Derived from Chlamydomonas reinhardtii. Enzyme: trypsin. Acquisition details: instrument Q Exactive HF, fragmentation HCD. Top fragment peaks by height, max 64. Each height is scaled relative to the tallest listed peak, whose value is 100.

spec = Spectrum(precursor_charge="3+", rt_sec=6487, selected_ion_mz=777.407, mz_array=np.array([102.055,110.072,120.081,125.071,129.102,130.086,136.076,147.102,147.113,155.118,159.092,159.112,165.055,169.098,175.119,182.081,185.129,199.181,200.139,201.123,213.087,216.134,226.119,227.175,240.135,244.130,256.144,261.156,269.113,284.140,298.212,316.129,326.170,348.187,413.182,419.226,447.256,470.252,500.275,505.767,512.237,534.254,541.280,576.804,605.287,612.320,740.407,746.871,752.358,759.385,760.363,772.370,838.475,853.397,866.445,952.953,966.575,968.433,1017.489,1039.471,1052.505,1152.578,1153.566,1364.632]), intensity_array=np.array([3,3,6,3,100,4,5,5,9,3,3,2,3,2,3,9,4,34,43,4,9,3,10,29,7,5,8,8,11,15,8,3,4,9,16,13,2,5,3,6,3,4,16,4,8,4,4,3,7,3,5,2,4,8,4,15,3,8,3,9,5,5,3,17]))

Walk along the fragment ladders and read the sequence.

Precursor m/z 777.407, charge 3+, neutral mass 2329.199 Da.

y ions: C-terminus first, starting mass water plus a proton (19.018):
y1 147.113: +128.095 = K
y2 261.156: +114.043 = N
y3 348.187: +87.031 = S
y4 419.226: +71.039 = A
y5 534.254: +115.028 = D
y6 605.287: +71.033 = A
y7 752.358: +147.071 = F
y8 853.397: +101.039 = T
y9 968.433: +115.036 = D
y10 1039.471: +71.038 = A
y? 1364.632: +325.161 = a gap, left open
MH+ exceeds the last y ion by 965.57, corresponding to a gap, left open

The b series goes from the N-terminus, and its starting value is a proton (1.007):
b2 227.175: +226.168 = tentatively L/I + L/I
b3 298.212: +71.037 = A
b? 838.475: +540.263 = a gap, left open
b? 966.575: +128.100 = K

These singly charged ions give only part of the sequence: <226.168>A<540.263>K<325.161>ADTFADASNK.

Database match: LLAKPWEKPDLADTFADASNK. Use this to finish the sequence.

226.168 Da is LL, whose residues add up to 226.168.
540.263 Da is KPWE, whose residues add up to 540.270.
325.161 Da is PDL, whose residues add up to 325.164.
Peptide mass: 2329.195 Da (calculated).

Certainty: 0.99
Peak assignments: 102.055 -> immonium E, 120.081 -> immonium F, 129.102 -> y1-H2O, 130.086 -> y1-NH3, 147.113 -> y1, 159.092 -> immonium W, 199.181 -> a2, 227.175 -> b2, 244.130 -> y2-NH3, 261.156 -> y2, 298.212 -> b3, 326.170 -> int. PDL, 348.187 -> y3, 413.182 -> int. PWE, 419.226 -> y4, 512.237 -> int. PDLAD, 534.254 -> y5, 541.280 -> int. KPWE, 605.287 -> y6, 746.871 -> y14++, 752.358 -> y7, 838.475 -> b7, 853.397 -> y8, 952.953 -> y17++, 966.575 -> b8, 968.433 -> y9, 1039.471 -> y10, 1364.632 -> y13